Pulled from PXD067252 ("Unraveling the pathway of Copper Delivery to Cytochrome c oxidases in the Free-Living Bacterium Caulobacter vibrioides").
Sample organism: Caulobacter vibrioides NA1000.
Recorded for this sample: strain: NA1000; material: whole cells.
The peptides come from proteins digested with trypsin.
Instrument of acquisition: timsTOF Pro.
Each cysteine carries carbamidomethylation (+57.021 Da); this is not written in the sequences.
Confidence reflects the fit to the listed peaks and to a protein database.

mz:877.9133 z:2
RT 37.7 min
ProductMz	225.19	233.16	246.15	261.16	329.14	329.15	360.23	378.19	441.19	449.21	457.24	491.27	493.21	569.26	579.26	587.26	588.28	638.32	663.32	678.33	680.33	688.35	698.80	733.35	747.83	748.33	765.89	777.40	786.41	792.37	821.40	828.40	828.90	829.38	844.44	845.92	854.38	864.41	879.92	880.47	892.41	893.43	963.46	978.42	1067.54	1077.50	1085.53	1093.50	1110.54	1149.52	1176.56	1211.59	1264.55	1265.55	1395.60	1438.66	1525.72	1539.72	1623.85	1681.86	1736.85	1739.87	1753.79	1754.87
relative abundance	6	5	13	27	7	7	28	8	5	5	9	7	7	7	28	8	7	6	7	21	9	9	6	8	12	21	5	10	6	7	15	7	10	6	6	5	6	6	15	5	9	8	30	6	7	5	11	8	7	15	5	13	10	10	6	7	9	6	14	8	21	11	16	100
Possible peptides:
  IFVMDGEADVVAM(+15.99)DAR [high, 99%]
Chemical formula: C74H119N19O26S2; Intensity explained: 42%; Bonds covered: 11 of 15; Source protein: Beta-barrel assembly machine (BAM) protein BamB (bamB, A0A0H3C8T6); Position in protein: 131-146; Species: Caulobacter vibrioides; Observed mass: 1753.812 Da
Fragment ions: a2 = 233.16 | y2 = 246.15 | b2 = 261.16 | b3 = 360.23 | b4 = 491.27 | int FVMD = 493.21 | y5 = 579.26 | b5-H2O = 588.28 | b6 = 663.32 | y6 = 678.33 | y14^2+ = 747.83 | y14^2+ 13C = 748.33 | y7 = 777.40 | b7 = 792.37 | y8 = 892.41 | y9 = 963.46 | b9 = 978.42 | b10 = 1077.50 | y11-CH4SO = 1085.53 | y11 = 1149.52 | b11 = 1176.56 | y12 = 1264.55 | y12 13C = 1265.55 | y13 = 1395.60